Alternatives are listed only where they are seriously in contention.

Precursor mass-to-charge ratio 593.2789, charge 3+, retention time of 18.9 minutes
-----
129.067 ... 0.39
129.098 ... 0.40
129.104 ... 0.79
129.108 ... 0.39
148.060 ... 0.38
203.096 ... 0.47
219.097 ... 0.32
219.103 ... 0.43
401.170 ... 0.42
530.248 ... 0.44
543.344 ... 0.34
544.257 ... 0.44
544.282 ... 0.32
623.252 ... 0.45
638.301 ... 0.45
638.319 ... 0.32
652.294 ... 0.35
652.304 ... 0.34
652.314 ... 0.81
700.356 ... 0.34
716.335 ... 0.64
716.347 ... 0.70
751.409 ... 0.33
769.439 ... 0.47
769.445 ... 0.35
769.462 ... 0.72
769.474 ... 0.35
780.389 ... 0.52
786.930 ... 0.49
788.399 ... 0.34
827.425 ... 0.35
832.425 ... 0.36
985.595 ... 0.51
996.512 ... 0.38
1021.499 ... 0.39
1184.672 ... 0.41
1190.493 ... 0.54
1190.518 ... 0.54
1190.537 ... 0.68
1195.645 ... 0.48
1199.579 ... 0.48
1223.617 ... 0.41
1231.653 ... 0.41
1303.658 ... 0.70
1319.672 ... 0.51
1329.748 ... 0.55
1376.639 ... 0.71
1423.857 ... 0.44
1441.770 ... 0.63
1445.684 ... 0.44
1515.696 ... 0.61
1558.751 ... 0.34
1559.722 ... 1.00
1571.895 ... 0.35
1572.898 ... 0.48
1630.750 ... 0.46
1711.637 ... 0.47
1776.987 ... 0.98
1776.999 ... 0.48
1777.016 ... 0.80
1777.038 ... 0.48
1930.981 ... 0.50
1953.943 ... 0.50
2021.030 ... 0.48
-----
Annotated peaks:
b13 1559.722
b11++ 652.314
b11 1303.658
b10 1190.537
b12++ 716.335
b13++ 780.389
b14 1630.750
b9++ 530.248
y1 148.060
b7 827.425
y2 219.097
Best hit: KDDIQRAECMLQQAE
Conf.: confident
Also possible: none found
Modifications: none
Formula: C71H120N22O27S2
Theoretical neutral mass: 1776.8135 Da
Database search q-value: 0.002
Taxon: Homo sapiens
Neutral mass: 1776.815 Da
Order not fixed by the main ion series: K1-A7, E8-C9

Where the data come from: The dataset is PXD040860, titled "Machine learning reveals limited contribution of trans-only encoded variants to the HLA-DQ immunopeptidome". Species sampled: Homo sapiens. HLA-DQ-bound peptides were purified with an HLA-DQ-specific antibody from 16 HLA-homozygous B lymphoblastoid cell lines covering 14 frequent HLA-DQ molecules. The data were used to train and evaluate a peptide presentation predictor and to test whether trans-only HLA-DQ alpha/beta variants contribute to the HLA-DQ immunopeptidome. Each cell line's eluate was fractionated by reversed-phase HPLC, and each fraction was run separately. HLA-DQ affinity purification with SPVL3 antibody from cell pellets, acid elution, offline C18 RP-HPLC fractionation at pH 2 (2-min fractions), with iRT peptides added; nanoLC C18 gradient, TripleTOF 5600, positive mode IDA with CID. The sample: run type: fraction series; strain: IHW09013; material: HLA-homozygous B lymphoblastoid cells; medium: RPMI with 15% fetal bovine serum and sodium pyruvate; extract: HLA-DQ-bound peptides (SPVL3 antibody affinity eluate); fraction: RP-HPLC fraction 22. Which protease was used? None; the peptides were measured undigested. What were the spectra measured on? TripleTOF 5600.